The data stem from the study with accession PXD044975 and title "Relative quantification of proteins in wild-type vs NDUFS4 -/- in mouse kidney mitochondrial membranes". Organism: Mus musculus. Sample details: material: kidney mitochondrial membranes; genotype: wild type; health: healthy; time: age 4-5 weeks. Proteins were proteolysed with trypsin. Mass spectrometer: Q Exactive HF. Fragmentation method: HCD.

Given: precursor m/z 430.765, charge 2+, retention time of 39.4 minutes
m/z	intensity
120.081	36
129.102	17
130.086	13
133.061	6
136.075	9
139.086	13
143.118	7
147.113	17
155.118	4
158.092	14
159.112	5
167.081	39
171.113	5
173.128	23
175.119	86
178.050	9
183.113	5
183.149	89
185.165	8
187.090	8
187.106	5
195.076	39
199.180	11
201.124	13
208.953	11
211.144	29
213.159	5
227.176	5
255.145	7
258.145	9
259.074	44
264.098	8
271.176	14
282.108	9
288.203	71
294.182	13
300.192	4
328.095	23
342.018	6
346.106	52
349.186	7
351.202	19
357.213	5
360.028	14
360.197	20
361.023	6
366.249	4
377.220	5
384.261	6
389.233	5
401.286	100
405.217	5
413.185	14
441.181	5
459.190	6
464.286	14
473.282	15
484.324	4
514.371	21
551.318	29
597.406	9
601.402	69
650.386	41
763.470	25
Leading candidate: PLVSLGFK, probability 99%
Modifications: none; Molecular formula: C42H69N9O10; Calculated monoisotopic mass: 859.5167 Da; Protein: NADH dehydrogenase [ubiquinone] 1 alpha subcomplex subunit 9, mitochondrial (Ndufa9, Q9DC69); Residues: 227-234; Organism: Mus musculus; Cleavage: one end was not made by the enzyme; Order not fixed by the main ion series: none
Assigned peaks:
120.081	36	imm(F)
129.102	17	y1-H2O
130.086	13	y1-NH3
133.061	6	n/a
136.075	9	n/a
139.086	13	n/a
143.118	7	n/a
147.113	17	y1
155.118	4	n/a
158.092	14	n/a
159.112	5	n/a
167.081	39	n/a
171.113	5	n/a
173.128	23	n/a
175.119	86	n/a
178.050	9	n/a
183.113	5	n/a
183.149	89	a2
185.165	8	n/a
187.090	8	n/a
187.106	5	n/a
195.076	39	n/a
199.180	11	n/a
201.124	13	n/a
208.953	11	n/a
211.144	29	b2
213.159	5	n/a
227.176	5	n/a
255.145	7	n/a
258.145	9	internal-SLG
259.074	44	n/a
264.098	8	n/a
271.176	14	n/a
282.108	9	n/a
288.203	71	n/a
294.182	13	y2
300.192	4	internal-LVS
328.095	23	n/a
342.018	6	n/a
346.106	52	n/a
349.186	7	n/a
351.202	19	y3
357.213	5	internal-VSLG
360.028	14	n/a
360.197	20	n/a
361.023	6	n/a
366.249	4	n/a
377.220	5	n/a
384.261	6	n/a
389.233	5	n/a
401.286	100	n/a
405.217	5	n/a
413.185	14	n/a
441.181	5	n/a
459.190	6	n/a
464.286	14	y4
473.282	15	n/a
484.324	4	n/a
514.371	21	n/a
551.318	29	y5
597.406	9	n/a
601.402	69	n/a
650.386	41	y6
763.470	25	y7